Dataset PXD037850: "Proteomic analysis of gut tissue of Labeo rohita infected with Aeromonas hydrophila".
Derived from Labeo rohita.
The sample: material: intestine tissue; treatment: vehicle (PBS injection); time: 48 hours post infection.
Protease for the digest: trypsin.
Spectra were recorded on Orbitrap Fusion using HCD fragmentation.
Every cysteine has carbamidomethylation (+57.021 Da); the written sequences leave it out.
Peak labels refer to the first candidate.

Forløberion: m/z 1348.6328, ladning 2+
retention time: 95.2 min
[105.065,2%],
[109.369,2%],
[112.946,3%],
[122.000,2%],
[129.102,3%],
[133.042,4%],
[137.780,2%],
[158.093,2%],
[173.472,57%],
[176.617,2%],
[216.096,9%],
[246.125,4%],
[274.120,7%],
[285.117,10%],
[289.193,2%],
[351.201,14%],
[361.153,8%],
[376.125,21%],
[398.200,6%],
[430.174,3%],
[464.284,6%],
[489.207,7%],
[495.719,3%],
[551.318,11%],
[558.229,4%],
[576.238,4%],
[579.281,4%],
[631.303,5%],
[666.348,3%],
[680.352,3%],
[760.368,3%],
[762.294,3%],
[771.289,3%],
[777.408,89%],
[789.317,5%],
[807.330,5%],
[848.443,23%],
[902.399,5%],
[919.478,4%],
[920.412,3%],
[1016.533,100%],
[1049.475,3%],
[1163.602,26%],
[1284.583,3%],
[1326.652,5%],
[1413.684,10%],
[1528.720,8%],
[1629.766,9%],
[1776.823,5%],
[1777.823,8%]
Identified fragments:
351.20: y3
464.28: y4
551.32: y5
680.35: y6
777.41: y7
848.44: y8
919.48: y9
1016.53: y10
1163.60: y11
1326.65: y12
1413.68: y13
1528.72: y14
1629.77: y15
1776.82: y16
216.10: b2
376.13: b3
489.21: b4
576.24: b5
807.33: b8
920.41: b9
129.10: y1-18
558.23: b5-18
789.32: b8-18
902.40: b9-18
1049.48: b10-18
246.13: CL-28 internal
274.12: CL internal
361.15: CLS internal
631.30: PESLGF internal
133.04: C(cam) immonium
1777.82: y16 13C
Best hit: SQCLSSGSLFTDSYFPAAPESLGFK
Assignment confidence: 99%
Formula: C121H178N28O40S
Error: +1.3 ppm
Bonds covered: 19 of 24
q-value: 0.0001
Precursor neutral mass: 2695.251 Da